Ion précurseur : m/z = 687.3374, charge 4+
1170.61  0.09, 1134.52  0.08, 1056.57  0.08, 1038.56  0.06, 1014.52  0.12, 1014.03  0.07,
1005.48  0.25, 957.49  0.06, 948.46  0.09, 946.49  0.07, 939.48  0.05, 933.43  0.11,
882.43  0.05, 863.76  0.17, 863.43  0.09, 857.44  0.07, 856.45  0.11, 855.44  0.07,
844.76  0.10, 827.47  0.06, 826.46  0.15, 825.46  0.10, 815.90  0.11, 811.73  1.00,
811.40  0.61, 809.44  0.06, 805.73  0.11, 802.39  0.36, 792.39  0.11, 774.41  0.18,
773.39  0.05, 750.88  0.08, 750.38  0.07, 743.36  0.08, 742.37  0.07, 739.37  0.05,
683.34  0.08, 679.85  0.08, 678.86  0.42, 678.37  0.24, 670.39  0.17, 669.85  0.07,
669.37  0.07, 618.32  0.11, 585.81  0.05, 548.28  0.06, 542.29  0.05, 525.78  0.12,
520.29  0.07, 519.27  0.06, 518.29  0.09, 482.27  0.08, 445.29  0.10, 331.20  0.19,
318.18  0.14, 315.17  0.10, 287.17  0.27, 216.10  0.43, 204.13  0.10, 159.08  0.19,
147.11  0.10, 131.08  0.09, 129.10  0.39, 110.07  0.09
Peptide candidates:
1) TGGVGGCSTPGRVWKNQKMPGQMGNAK (90%)
Mods: none | Chemical formula: C114H188N38O35S3 | Calculated monoisotopic mass: 2745.3261 Da | Precursor mass error: -2.1 ppm | Share of listed intensity explained: 48% | Taxon: Akkermansia muciniphila | Neutral mass: 2745.320 Da | Order not shown by the fragments: C7-T9, P10-K18, P20-G24, N25-A26
Assignments: y1-H2O at 129.10, a2 at 131.08, y1 at 147.11, b2 at 159.08, b3 at 216.10, a4 at 287.17, b4 at 315.17, y21 3+ at 773.39, y22 3+ at 792.39, y8 at 802.39, b24 3+ at 805.73, y23 3+ at 811.40, y23 3+ M+1 at 811.73, y25 3+ at 863.43, y25 3+ M+1 at 863.76, y26 3+ at 882.43, y9 at 933.43, y18 2+ at 1014.03

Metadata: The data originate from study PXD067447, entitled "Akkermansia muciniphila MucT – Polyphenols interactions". Organism(s): Akkermansia muciniphila ATCC BAA-835. Conditions of this sample: strain: MucT (ATCC BAA-835); material: cells; medium: basal medium; treatment: vehicle control; time: 21 h. Enzyme: trypsin. Acquisition: HCD on Orbitrap Exploris 480.